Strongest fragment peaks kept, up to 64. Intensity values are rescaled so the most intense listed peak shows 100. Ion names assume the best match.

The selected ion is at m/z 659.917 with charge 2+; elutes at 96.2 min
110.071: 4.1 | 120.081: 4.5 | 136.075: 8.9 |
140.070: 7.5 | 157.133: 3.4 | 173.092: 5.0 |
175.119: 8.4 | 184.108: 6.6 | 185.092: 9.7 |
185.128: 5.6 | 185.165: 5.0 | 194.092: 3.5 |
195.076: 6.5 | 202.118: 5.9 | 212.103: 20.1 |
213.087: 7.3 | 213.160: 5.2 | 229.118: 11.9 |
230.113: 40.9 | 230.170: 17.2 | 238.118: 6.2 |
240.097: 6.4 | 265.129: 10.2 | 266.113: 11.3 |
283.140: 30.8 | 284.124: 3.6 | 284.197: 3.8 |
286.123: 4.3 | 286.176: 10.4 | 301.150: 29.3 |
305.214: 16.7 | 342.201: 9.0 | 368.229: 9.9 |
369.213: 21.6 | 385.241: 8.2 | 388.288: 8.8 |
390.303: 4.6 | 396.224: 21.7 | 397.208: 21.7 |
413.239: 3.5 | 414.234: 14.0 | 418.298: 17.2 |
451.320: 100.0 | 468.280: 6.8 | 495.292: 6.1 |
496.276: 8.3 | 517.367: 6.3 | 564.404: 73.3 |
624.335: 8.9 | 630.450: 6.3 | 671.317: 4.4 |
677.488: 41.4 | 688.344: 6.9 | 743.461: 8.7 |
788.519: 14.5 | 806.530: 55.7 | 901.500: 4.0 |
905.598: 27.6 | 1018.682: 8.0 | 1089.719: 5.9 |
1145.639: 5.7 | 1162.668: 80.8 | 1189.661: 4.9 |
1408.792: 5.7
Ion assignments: y1 +K[TMTpro] (451.320) | y2 +L (564.404) | y3 +L (677.488) | y4 +E (806.530) | y5 +V (905.598) | y6 +L (1018.682) | y7 +A (1089.719) | b2 +QT (230.113) | b3 +A (301.150) | b4 +L (414.234) | y4-H2O (788.519) | b2-H2O (212.103) | b2-NH3 (213.087) | b3-H2O (283.140) | b3-NH3 (284.124) | b4-H2O (396.224) | b4-NH3 (397.208) | b5-H2O (495.292) | b5-NH3 (496.276) | b6-H2O (624.335) | a2 (202.118) | int(AL-CO) (157.133) | int(TA) (173.092) | int(AL) (185.128) | int(LV-CO) (185.165) | int(LV) (213.160) | int(VE) (229.118) | int(ALV) (284.197) | int(TAL) (286.176) | int(LVE) (342.201) | int(TALV) (385.241) | int(ALVE) (413.239) | tag ion (305.214)
Best candidate: QTALVELLK[TMTpro]
Confidence in the match: 99%
Mods: a TMTpro tag on K9
Formula: C54[13C]7H108N12[15N]2O17
Theoretical neutral mass: 1317.8192 Da
Explained intensity: 67%
Source protein: Albumin (ALB, P02769)
Residues: 549-557
Species: Bos taurus
Residues whose order the peaks leave open: Q1-T2

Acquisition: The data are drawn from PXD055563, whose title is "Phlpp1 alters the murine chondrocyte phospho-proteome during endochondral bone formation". Material from Mus musculus was analysed. Sample details: material: chondrocytes; extract: total protein (unenriched); fraction: 04. The enzyme used for digestion was trypsin. Analysis was carried out on Orbitrap Fusion Lumos.